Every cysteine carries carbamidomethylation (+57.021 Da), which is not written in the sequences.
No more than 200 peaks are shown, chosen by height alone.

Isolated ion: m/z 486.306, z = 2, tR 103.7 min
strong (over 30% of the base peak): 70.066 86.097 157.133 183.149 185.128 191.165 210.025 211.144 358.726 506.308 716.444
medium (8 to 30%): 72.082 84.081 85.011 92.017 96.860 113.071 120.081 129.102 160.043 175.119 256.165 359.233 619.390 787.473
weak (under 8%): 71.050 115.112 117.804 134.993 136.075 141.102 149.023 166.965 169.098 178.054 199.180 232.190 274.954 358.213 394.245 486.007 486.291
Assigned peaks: 175.12 y1 +R, 506.31 y4 +FIA, 619.39 y5 +I, 716.44 y6 +P, 358.73 y6++, 787.47 y7 +A, 394.25 y7++, 185.13 b2 +AL, 256.17 b3 +A, 157.13 a2, 141.10 int. AP-CO, 169.10 int. AP, 183.15 int. PI-CO, 211.14 int. PI, 358.21 int. PIF, 70.07 immonium P, 86.10 immonium L/I, 120.08 immonium F
Interpretation: ALAPIFIAR (confidence 0.99)
Mods: none | Monoisotopic mass: 970.5964 Da | Explained intensity: 74% | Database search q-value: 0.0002 | Measured neutral mass: 970.597 Da

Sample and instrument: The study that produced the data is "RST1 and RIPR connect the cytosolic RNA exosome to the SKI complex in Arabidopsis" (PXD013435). This one is from Arabidopsis thaliana. The sample: strain: Col-0; material: flower buds. Enzyme used for proteolysis: trypsin. Acquisition instrument: Q Exactive.